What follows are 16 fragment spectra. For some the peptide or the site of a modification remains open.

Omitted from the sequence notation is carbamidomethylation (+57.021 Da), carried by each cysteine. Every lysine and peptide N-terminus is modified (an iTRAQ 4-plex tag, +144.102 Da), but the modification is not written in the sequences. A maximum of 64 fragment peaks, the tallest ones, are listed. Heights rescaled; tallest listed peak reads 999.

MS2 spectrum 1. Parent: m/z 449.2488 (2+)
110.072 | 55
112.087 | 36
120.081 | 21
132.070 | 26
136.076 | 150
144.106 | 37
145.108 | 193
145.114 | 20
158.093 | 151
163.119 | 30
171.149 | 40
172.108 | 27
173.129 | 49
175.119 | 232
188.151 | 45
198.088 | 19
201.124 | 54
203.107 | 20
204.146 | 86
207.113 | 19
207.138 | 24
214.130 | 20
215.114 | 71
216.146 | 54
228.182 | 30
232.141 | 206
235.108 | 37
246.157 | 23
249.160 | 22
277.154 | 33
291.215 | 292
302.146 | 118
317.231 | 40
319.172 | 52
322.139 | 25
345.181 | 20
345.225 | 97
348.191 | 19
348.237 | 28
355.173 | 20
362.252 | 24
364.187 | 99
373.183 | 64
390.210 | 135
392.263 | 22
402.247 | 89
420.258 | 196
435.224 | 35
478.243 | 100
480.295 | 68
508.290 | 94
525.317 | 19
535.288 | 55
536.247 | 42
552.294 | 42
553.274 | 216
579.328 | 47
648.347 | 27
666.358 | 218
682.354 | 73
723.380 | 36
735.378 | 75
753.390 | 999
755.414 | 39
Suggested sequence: SLYASGR 0.99
Share of listed intensity explained: 48%; Bonds covered: 6 of 6; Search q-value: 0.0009; Specificity: one end was not made by the enzyme
Ion assignments: 112.087 -> imm(R-NH3); 136.076 -> imm(Y); 145.108 -> whole tag; 158.093 -> y1-NH3; 175.119 -> y1; 204.146 -> a1; 207.113 -> int. YA-CO; 214.130 -> y2-H2O; 215.114 -> y2-NH3; 232.141 -> b1; 235.108 -> int. YA; 249.160 -> int. LY-CO; 277.154 -> int. LY; 302.146 -> y3-NH3; 317.231 -> a2; 319.172 -> y3; 322.139 -> int. YAS; 345.225 -> b2; 348.191 -> int. LYA; 373.183 -> y4-NH3; 390.210 -> y4; 435.224 -> int. LYAS; 480.295 -> a3; 508.290 -> b3; 536.247 -> y5-NH3; 553.274 -> y5; 579.328 -> b4; 648.347 -> b5-H2O; 666.358 -> b5; 723.380 -> b6

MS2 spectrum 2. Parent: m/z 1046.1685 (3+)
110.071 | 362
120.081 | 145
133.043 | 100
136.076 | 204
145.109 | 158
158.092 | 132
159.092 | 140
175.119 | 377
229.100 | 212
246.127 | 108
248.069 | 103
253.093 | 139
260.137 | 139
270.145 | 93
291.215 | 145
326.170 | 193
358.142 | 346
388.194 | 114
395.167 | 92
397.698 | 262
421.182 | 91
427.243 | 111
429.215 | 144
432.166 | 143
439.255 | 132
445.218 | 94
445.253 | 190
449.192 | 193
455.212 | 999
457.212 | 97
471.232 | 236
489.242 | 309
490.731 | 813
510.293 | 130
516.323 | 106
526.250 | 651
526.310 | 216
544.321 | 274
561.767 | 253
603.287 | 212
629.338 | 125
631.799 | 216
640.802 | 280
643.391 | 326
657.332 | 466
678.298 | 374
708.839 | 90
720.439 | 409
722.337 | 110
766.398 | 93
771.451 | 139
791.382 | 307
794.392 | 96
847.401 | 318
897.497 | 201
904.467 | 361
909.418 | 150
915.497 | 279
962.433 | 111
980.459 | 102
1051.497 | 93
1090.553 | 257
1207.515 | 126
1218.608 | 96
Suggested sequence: VNSVVQGSPMEVITETLNMDSGSQNQAR via the M+1 peak 0.75; alternatively VNSVVQGSPMEVITETLN[Deamidated]MDSGSQNQAR 0.10
The 1 Da shift has two readings: isotope or deamidation.
Ion assignments, assuming the first: 145.109 -> whole tag; 158.092 -> y1-NH3; 175.119 -> y1; 358.142 -> int. PME; 427.243 -> b3-H2O; 445.253 -> b3; 457.212 -> int. PMEV; 471.232 -> y4-NH3; 516.323 -> a4; 526.310 -> b4-H2O; 544.321 -> b4; 643.391 -> b5; 771.451 -> b6; 847.401 -> y8; 897.497 -> b8-H2O; 915.497 -> b8; 962.433 -> y9; 1207.515 -> y11

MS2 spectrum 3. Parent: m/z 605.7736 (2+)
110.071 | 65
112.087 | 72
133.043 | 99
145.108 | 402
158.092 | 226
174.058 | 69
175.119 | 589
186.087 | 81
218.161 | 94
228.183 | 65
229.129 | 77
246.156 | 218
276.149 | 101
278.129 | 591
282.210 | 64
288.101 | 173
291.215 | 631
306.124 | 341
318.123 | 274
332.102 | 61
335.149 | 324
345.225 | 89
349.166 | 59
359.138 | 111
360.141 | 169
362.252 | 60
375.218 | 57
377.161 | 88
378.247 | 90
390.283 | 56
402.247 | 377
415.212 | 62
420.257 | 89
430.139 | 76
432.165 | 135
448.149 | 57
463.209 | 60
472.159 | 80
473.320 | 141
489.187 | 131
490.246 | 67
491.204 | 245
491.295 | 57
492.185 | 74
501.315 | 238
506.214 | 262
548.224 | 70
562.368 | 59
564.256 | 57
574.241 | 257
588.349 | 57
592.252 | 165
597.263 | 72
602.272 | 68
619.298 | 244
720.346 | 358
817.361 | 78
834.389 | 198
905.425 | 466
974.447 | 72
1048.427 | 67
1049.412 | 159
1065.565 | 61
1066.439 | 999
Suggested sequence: none found

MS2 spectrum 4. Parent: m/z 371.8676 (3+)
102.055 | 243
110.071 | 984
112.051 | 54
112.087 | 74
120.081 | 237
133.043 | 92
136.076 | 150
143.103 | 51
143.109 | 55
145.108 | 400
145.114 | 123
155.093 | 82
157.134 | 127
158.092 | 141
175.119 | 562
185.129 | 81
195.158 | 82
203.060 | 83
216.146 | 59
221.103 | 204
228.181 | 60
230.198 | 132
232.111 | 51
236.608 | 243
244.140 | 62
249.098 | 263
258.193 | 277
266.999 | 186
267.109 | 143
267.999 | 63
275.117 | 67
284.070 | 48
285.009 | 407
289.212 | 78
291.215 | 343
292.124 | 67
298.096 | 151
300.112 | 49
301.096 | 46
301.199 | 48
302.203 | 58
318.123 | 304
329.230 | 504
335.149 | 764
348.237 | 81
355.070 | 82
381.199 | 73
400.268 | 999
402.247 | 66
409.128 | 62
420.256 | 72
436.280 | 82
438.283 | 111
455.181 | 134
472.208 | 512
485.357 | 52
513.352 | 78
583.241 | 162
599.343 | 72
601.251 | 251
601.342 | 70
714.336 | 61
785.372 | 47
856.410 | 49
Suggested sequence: IAALEHCR 0.99
Share of listed intensity explained: 69%; Bonds covered: 7 of 7; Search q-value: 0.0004; Specificity: one end was not made by the enzyme
Ion assignments: 102.055 -> imm(E); 110.071 -> imm(H); 112.087 -> imm(R-NH3); 133.043 -> imm(C(cam)); 145.108 -> whole tag; 157.134 -> int. AL-CO; 158.092 -> y1-NH3; 175.119 -> y1; 185.129 -> int. AL; 230.198 -> a1; 236.608 -> y3^2; 249.098 -> int. EH-H2O; 258.193 -> b1; 267.109 -> int. EH; 292.124 -> y4-H2O^2; 298.096 -> int. HC; 318.123 -> y2-NH3; 329.230 -> b2; 335.149 -> y2; 400.268 -> b3; 455.181 -> y3-NH3; 472.208 -> y3; 485.357 -> a4; 513.352 -> b4; 583.241 -> y4-H2O; 601.251 -> y4; 714.336 -> y5; 785.372 -> y6; 856.410 -> y7

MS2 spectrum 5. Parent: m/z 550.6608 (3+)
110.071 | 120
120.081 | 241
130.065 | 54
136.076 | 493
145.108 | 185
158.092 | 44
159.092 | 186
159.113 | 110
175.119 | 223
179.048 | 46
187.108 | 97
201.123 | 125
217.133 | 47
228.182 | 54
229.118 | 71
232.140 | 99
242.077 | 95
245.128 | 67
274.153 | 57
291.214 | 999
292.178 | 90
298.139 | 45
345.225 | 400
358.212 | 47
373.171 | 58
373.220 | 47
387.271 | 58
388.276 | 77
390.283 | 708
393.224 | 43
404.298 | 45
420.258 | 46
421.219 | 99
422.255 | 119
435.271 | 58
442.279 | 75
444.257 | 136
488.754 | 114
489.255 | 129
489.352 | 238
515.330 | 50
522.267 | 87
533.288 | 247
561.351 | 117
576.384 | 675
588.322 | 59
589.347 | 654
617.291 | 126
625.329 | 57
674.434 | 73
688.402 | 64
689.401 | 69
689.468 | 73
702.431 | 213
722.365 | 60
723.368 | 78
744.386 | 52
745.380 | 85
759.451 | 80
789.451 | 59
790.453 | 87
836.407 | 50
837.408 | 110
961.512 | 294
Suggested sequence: SIPFLGSDISVVK 0.99
Share of listed intensity explained: 61%; Bonds covered: 11 of 12; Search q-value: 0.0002; Specificity: one end was not made by the enzyme
Ion assignments: 120.081 -> imm(F); 145.108 -> whole tag; 159.113 -> int. SV-CO; 187.108 -> int. SV; 201.123 -> int. IS; 217.133 -> int. PF-CO; 229.118 -> int. DI; 232.140 -> b1; 245.128 -> int. PF; 291.214 -> y1; 345.225 -> b2; 358.212 -> int. IPF; 373.171 -> int. LGSD; 390.283 -> y2; 442.279 -> b3; 489.352 -> y3; 561.351 -> a4; 576.384 -> y4; 589.347 -> b4; 617.291 -> int. PFLGSD; 674.434 -> a5; 689.468 -> y5; 702.431 -> b5; 759.451 -> b6; 961.512 -> b8

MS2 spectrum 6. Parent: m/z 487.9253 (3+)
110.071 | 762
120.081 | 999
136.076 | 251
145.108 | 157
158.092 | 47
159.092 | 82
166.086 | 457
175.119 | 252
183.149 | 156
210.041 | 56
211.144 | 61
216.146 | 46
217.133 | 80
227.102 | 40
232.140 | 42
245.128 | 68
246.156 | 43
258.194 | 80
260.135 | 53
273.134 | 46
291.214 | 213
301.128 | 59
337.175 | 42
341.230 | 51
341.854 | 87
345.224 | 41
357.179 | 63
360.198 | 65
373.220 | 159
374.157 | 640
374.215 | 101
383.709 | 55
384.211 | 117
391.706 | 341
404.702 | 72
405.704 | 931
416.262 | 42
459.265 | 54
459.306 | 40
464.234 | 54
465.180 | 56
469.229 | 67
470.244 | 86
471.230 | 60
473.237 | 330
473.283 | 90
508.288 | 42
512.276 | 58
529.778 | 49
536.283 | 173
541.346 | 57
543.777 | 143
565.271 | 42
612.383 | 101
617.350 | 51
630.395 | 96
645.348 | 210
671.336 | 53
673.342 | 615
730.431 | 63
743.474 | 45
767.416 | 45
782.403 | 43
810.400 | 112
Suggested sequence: LDYHHYLPLF 0.99
Share of listed intensity explained: 57%; Bonds covered: 7 of 9; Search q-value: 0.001; Specificity: one end was not made by the enzyme
Ion assignments: 110.071 -> imm(H); 120.081 -> imm(F); 136.076 -> imm(Y); 145.108 -> whole tag; 166.086 -> y1; 183.149 -> int. LP-CO; 211.144 -> int. LP; 258.194 -> b1; 273.134 -> int. YH-CO; 301.128 -> int. YH; 337.175 -> b4^2; 345.224 -> a2; 373.220 -> b2; 405.704 -> b5^2; 508.288 -> a3; 536.283 -> b3; 543.777 -> b7^2; 645.348 -> a4; 673.342 -> b4; 782.403 -> a5; 810.400 -> b5

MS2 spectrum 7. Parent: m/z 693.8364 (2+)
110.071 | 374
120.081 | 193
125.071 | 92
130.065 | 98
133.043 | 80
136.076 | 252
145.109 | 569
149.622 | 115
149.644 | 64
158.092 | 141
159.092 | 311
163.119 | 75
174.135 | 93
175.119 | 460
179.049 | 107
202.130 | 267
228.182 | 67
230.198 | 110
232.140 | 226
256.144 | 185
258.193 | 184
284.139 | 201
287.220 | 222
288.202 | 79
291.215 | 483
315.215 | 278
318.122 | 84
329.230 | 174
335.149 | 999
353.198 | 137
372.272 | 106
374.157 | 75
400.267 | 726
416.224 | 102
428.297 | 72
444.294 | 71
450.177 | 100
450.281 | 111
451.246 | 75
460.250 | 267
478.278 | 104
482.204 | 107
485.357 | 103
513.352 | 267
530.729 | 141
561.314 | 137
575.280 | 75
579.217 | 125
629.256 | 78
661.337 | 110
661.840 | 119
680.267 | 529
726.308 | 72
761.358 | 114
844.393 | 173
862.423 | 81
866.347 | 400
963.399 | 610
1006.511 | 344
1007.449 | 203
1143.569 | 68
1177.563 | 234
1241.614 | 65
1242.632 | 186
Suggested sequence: GIYM[Oxidation]WDVEGR via the M+1 peak 0.99
Share of listed intensity explained: 32%; Bonds covered: 8 of 9; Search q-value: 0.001
Ion assignments: 136.076 -> imm(Y); 145.109 -> whole tag; 158.092 -> y1-NH3; 159.092 -> imm(W); 174.135 -> a1; 175.119 -> y1; 202.130 -> b1; 232.140 -> y2; 287.220 -> a2; 315.215 -> b2; 450.281 -> a3; 460.250 -> y4; 478.278 -> b3; 561.314 -> b4-CH4SO; 575.280 -> y5; 661.337 -> p-CH4SO^2; 661.840 -> p-CH4SO^2 iso1; 761.358 -> y6; 844.393 -> y7-CH4SO; 862.423 -> b6-CH4SO

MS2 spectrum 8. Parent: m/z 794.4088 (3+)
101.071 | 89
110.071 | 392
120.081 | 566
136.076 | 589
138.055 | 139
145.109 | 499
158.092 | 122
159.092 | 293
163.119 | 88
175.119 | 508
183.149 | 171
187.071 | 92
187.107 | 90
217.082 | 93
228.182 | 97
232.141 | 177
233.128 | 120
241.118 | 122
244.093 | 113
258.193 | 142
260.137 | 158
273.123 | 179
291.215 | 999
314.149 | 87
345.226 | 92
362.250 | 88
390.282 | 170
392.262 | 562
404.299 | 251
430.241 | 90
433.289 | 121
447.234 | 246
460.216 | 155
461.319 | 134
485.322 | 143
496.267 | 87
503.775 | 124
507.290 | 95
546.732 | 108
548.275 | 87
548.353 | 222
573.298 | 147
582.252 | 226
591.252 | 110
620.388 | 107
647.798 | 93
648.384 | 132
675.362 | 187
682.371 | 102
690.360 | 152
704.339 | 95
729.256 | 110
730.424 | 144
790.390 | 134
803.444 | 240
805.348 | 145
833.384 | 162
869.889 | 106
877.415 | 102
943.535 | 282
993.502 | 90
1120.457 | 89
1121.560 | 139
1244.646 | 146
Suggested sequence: N[Deamidated]LHGVTGSLMTDTDFVSAVK 0.35
Ion assignments: 110.071 -> imm(H); 120.081 -> imm(F); 145.109 -> whole tag; 232.141 -> a1; 260.137 -> b1; 291.215 -> y1; 345.226 -> a2; 390.282 -> y2; 447.234 -> b8-H2O^2; 461.319 -> y3; 503.775 -> b9-H2O^2; 548.353 -> y4

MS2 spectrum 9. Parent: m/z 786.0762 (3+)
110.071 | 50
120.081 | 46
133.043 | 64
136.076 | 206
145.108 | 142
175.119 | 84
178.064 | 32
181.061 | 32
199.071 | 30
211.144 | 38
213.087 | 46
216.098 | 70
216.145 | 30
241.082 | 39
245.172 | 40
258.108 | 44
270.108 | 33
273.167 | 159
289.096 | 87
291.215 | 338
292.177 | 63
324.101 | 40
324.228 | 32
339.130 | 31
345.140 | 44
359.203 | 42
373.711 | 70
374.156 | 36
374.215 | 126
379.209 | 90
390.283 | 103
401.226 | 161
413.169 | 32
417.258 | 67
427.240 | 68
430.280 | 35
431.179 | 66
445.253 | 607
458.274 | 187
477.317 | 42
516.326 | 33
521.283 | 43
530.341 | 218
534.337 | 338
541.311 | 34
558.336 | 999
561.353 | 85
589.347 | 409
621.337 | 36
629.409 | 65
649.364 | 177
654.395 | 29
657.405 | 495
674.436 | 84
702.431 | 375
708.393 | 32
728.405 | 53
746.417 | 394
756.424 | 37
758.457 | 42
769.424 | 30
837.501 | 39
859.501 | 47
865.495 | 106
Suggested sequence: FSPLLYCQSQELPN[Deamidated]GSVK 0.99
Share of listed intensity explained: 44%; Bonds covered: 12 of 17; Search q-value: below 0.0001
Ion assignments: 120.081 -> imm(F); 133.043 -> imm(C(cam)); 136.076 -> imm(Y); 145.108 -> whole tag; 270.108 -> int. PN[Deamidated]G; 291.215 -> y1; 292.177 -> b1; 324.228 -> int. PLL; 345.140 -> int. SQE; 373.711 -> y6^2; 379.209 -> b2; 390.283 -> y2; 477.317 -> y3; 516.326 -> y4-H2O; 534.337 -> y4; 561.353 -> a4; 589.347 -> b4; 649.364 -> y5; 674.436 -> a5; 702.431 -> b5; 728.405 -> y6-H2O; 746.417 -> y6; 837.501 -> a6; 859.501 -> y7; 865.495 -> b6

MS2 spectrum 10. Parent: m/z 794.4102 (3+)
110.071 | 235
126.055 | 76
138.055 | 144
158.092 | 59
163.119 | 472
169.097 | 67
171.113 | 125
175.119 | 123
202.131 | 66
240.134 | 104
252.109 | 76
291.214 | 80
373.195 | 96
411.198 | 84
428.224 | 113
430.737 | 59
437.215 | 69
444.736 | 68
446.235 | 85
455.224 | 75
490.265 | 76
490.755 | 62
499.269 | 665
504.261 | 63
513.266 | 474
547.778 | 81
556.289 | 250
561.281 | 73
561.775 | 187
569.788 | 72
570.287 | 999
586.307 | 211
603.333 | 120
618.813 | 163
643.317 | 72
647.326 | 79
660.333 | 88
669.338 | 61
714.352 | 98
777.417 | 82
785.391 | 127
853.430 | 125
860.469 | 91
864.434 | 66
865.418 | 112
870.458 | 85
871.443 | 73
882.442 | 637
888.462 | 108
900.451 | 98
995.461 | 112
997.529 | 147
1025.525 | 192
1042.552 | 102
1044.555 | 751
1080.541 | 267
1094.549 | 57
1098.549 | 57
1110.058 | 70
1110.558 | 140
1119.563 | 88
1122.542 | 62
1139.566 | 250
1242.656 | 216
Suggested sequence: QQNLPYGVTPASPSGHSQGRR 0.90
Share of listed intensity explained: 46%; Bonds covered: 6 of 20; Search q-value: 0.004; Specificity: one end was not made by the enzyme
Ion assignments: 110.071 -> imm(H); 158.092 -> y1-NH3; 169.097 -> int. PA; 175.119 -> y1; 499.269 -> y4-NH3; 561.281 -> y11-H2O^2; 561.775 -> y11-NH3^2; 570.287 -> y11^2; 586.307 -> y5-NH3; 603.333 -> y5; 618.813 -> y12^2; 660.333 -> y13-H2O^2; 669.338 -> y13^2; 860.469 -> a6; 870.458 -> b6-H2O; 871.443 -> b6-NH3; 888.462 -> b6; 1044.555 -> b8; 1122.542 -> y11-NH3; 1139.566 -> y11; 1242.656 -> b10

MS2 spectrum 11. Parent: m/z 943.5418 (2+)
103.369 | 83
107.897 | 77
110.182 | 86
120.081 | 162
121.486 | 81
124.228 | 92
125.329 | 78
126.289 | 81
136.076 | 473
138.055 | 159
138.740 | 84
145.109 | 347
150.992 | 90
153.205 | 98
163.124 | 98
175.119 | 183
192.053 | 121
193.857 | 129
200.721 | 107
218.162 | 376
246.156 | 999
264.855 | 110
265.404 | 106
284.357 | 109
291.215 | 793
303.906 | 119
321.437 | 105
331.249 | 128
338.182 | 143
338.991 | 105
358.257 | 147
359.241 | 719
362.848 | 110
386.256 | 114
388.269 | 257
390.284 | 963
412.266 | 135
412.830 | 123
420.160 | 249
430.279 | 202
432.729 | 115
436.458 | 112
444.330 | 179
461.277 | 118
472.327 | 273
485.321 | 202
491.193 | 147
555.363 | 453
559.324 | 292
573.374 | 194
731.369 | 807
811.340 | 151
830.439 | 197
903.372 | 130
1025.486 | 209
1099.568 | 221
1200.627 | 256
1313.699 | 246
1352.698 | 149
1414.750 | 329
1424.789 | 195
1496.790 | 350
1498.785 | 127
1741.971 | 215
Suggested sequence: TILTLTGVSSLEDVK + a sodium ion in place of a proton (+21.982 Da) (site open) 0.90
Ion assignments: 145.109 -> whole tag; 218.162 -> a1; 246.156 -> b1; 291.215 -> y1; 331.249 -> a2; 359.241 -> b2; 390.284 -> y2; 444.330 -> a3; 472.327 -> b3; 555.363 -> b4-H2O; 573.374 -> b4; 1099.568 -> y9; 1200.627 -> y10; 1313.699 -> y11; 1414.750 -> y12; 1496.790 -> b13

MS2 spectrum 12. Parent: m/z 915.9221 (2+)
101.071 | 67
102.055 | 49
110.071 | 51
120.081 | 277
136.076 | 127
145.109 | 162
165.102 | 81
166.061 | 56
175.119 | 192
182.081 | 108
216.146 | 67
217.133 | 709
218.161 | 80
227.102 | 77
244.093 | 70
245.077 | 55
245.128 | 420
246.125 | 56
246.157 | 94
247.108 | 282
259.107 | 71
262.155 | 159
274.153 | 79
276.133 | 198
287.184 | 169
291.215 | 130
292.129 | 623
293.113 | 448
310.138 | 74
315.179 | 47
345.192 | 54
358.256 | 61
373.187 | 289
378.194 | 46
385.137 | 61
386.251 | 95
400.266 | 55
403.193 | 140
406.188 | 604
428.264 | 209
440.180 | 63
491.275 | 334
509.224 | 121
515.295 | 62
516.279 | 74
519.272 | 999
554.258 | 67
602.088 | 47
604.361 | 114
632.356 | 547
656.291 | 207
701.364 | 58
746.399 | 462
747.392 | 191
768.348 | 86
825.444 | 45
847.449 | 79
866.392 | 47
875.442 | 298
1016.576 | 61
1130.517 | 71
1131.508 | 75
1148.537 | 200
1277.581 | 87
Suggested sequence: TCLLNETGDEPFQY 0.99
Share of listed intensity explained: 72%; Bonds covered: 10 of 13; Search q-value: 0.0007; Specificity: one end was not made by the enzyme
Ion assignments: 101.071 -> imm(Q); 102.055 -> imm(E); 120.081 -> imm(F); 136.076 -> imm(Y); 145.109 -> whole tag; 182.081 -> y1; 217.133 -> int. PF-CO; 218.161 -> a1; 227.102 -> int. EP; 244.093 -> int. NE; 245.077 -> int. DE; 245.128 -> int. PF; 246.157 -> b1; 276.133 -> int. FQ; 292.129 -> y2-H2O; 293.113 -> y2-NH3; 310.138 -> y2; 373.187 -> int. PFQ; 378.194 -> a2; 406.188 -> b2; 440.180 -> y3-NH3; 491.275 -> a3; 519.272 -> b3; 554.258 -> y4; 604.361 -> a4; 632.356 -> b4; 746.399 -> b5; 847.449 -> a6; 875.442 -> b6; 1130.517 -> b9-H2O; 1131.508 -> b9-NH3; 1148.537 -> b9; 1277.581 -> b10

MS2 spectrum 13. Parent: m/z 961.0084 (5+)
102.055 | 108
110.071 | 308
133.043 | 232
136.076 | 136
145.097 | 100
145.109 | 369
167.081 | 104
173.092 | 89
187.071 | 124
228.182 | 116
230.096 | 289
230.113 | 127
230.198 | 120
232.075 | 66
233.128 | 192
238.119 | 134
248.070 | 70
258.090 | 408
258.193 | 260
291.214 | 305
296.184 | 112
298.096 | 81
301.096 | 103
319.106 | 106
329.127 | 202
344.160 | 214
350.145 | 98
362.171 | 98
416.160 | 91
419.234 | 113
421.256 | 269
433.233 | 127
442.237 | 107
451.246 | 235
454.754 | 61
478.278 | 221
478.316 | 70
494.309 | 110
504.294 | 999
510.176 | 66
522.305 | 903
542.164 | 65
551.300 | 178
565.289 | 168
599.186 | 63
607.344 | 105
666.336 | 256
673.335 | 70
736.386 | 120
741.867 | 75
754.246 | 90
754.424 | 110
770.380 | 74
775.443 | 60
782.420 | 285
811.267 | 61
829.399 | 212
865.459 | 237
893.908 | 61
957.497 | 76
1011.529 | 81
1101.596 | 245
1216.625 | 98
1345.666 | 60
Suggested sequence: LYTPYTAGEPCASCPDHCEDGLCTNSCGHEDKYTNCK via the M+1 peak 0.70; alternatively LYTPYTAGEPCASCPDHCEDGLCTN[Deamidated]SCGHEDKYTNCK 0.20
The 1 Da shift has two readings: isotope or deamidation.
Ion assignments, assuming the first: 102.055 -> imm(E); 110.071 -> imm(H); 133.043 -> imm(C(cam)); 136.076 -> imm(Y); 145.097 -> int. TA-CO; 145.109 -> whole tag; 173.092 -> int. TA; 187.071 -> int. GE; 230.096 -> int. PC-CO; 230.113 -> int. TAG; 230.198 -> a1; 232.075 -> int. CA; 248.070 -> int. SC; 258.090 -> int. PC; 258.193 -> b1; 291.214 -> y1; 298.096 -> int. HC; 301.096 -> int. CAS-H2O; 319.106 -> int. CAS; 329.127 -> int. PCA; 344.160 -> int. YTP-H2O; 350.145 -> int. PDH; 362.171 -> int. YTP; 416.160 -> int. PCAS; 421.256 -> b2; 433.233 -> y2-H2O; 451.246 -> y2; 494.309 -> a3; 504.294 -> b3-H2O; 510.176 -> int. CPDH; 522.305 -> b3; 542.164 -> int. DHCE; 551.300 -> y6^2; 565.289 -> y3; 666.336 -> y4; 673.335 -> y8^2; 741.867 -> y9^2; 754.246 -> int. PDHCED; 754.424 -> a5; 770.380 -> y10^2; 782.420 -> b5; 829.399 -> y5; 865.459 -> b6-H2O; 893.908 -> y12^2; 1011.529 -> b8; 1101.596 -> y6; 1216.625 -> y7; 1345.666 -> y8

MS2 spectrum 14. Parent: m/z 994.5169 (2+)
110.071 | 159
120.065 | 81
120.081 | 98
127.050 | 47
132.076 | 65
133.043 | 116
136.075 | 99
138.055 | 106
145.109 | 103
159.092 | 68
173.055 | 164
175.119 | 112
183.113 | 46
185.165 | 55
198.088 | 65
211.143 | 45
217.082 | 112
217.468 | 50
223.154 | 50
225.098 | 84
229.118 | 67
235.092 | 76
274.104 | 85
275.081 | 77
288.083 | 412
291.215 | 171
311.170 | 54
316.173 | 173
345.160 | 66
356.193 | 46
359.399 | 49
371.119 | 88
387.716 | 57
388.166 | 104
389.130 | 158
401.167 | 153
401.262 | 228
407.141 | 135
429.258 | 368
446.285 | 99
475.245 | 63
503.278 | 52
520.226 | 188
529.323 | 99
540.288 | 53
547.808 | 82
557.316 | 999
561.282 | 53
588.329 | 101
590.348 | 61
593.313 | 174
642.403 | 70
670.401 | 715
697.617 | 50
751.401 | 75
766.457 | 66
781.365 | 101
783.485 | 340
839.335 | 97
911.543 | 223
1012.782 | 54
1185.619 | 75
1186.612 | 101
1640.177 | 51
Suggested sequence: GNLQLLQNCLAVLN[Deamidated]GDT 0.90
Share of listed intensity explained: 68%; Bonds covered: 11 of 16
Ion assignments: 120.065 -> y1; 133.043 -> imm(C(cam)); 145.109 -> whole tag; 173.055 -> int. N[Deamidated]G; 217.082 -> y2-H2O; 229.118 -> int. LN[Deamidated]; 235.092 -> y2; 274.104 -> y3-H2O; 275.081 -> int. NC; 288.083 -> int. N[Deamidated]GD; 316.173 -> b2; 345.160 -> int. CLA; 356.193 -> int. NLQ; 388.166 -> int. NCL; 389.130 -> y4-H2O; 401.167 -> int. LN[Deamidated]GD; 401.262 -> a3; 407.141 -> y4; 429.258 -> b3; 520.226 -> y5; 529.323 -> a4; 540.288 -> b4-NH3; 557.316 -> b4; 642.403 -> a5; 670.401 -> b5; 766.457 -> b6-NH3; 783.485 -> b6; 911.543 -> b7; 1185.619 -> b9; 1186.612 -> b9 iso1

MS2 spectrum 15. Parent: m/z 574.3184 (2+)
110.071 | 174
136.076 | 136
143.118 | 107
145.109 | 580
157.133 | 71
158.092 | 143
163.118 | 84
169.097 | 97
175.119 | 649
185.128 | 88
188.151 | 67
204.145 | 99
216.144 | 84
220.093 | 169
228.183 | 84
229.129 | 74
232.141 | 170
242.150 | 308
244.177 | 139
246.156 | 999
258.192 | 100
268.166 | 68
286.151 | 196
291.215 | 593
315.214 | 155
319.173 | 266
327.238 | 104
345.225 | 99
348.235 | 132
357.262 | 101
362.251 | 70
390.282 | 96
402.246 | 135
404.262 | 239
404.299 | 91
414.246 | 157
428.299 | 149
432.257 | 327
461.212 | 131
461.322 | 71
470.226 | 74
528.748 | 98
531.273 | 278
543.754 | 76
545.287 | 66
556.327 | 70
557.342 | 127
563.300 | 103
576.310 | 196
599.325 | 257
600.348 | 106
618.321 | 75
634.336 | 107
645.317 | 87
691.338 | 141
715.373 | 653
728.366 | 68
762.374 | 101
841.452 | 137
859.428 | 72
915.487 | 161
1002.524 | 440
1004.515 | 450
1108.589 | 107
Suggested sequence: SSLPAVSDAR via the M+1 peak 0.99
Share of listed intensity explained: 42%; Bonds covered: 7 of 9; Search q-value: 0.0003
Ion assignments: 145.109 -> whole tag; 158.092 -> y1-NH3; 175.119 -> y1; 204.145 -> a1; 229.129 -> y2-NH3; 232.141 -> b1; 246.156 -> y2; 268.166 -> int. PAV; 319.173 -> b2; 404.262 -> a3; 414.246 -> b3-H2O; 432.257 -> b3; 470.226 -> int. PAVSD; 600.348 -> b5; 618.321 -> y6; 715.373 -> y7; 915.487 -> y9

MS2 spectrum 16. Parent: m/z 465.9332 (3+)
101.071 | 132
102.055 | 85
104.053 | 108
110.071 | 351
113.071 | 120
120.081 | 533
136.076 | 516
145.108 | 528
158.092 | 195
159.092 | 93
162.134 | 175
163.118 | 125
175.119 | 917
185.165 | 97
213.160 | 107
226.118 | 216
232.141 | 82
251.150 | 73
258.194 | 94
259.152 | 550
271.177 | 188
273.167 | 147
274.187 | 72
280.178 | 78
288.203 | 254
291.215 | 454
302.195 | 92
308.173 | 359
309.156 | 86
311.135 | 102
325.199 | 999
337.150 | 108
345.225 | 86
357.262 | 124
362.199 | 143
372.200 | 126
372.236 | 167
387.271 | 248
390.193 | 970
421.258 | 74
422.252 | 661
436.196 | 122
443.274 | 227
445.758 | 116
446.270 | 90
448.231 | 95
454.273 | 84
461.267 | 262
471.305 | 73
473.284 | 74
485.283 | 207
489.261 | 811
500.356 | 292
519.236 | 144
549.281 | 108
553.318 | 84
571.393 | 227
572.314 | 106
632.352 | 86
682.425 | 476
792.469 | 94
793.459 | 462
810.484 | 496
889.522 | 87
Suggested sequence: NMVPQQ[Ammonia-loss]ALVIR 0.55; alternatively NMVPQ[Ammonia-loss]QALVIR 0.20
The fragments leave the site open.
Ion assignments, assuming the first: 101.071 -> imm(Q); 104.053 -> imm(M); 145.108 -> whole tag; 158.092 -> y1-NH3; 175.119 -> y1; 185.165 -> int. LV-CO; 213.160 -> int. LV; 226.118 -> int. PQ; 259.152 -> b1; 271.177 -> y2-NH3; 288.203 -> y2; 311.135 -> int. QQ[Ammonia-loss]A; 337.150 -> int. PQQ[Ammonia-loss]; 362.199 -> a2; 387.271 -> y3; 390.193 -> b2; 445.758 -> y8-NH3^2; 454.273 -> y8^2; 461.267 -> a3; 489.261 -> b3; 500.356 -> y4; 571.393 -> y5; 682.425 -> y6; 793.459 -> y7-NH3; 810.484 -> y7

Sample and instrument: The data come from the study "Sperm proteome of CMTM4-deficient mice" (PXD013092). Sample source (organism): Mus musculus. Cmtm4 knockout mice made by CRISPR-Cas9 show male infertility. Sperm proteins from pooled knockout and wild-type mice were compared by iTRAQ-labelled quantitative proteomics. The peptides result from digestion with trypsin. The instrument was Q Exactive.